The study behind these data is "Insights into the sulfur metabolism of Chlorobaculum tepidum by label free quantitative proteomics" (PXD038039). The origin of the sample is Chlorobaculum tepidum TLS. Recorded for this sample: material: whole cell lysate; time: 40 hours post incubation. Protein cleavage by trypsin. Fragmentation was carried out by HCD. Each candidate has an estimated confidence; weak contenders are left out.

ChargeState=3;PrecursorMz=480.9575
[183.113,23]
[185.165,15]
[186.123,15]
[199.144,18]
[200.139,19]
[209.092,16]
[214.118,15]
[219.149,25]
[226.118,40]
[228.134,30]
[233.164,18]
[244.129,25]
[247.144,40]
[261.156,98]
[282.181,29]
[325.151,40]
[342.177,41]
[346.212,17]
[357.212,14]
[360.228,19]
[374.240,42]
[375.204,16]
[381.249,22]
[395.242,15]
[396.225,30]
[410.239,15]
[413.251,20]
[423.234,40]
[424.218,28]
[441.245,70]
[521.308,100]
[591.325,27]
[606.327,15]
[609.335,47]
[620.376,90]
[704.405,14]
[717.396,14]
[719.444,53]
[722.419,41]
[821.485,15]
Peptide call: QVNVPALVVFLNK
ID confidence: confident
Modified residues: none
Calculated mass: 1439.8500 Da
Precursor mass error: +0.4 ppm
Explained intensity: 85%
Cleavages seen: 9 of 12
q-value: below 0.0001
Observed mass: 1439.851 Da
Order taken from the database: Q1-V2, P5-A6, N12-K13
Marked peaks: int. VN-CO at 186.123, int. VV at 199.144, a2 at 200.139, int. VN at 214.118, int. VF-CO at 219.149, b2 at 228.134, y2-NH3 at 244.129, int. VF at 247.144, y2 at 261.156, int. PAL at 282.181, b3-NH3 at 325.151, b3 at 342.177, int. VVF at 346.212, y3-NH3 at 357.212, y6 2+ at 360.228, y3 at 374.240, int. FLN at 375.204, int. VPAL at 381.249, int. VNVP at 410.239, a4 at 413.251, b4-H2O at 423.234, b4-NH3 at 424.218, b4 at 441.245, y4 at 521.308, b6-H2O at 591.325, b6 at 609.335, y5 at 620.376, b7-H2O at 704.405, y6 at 719.444, b7 at 722.419, b8 at 821.485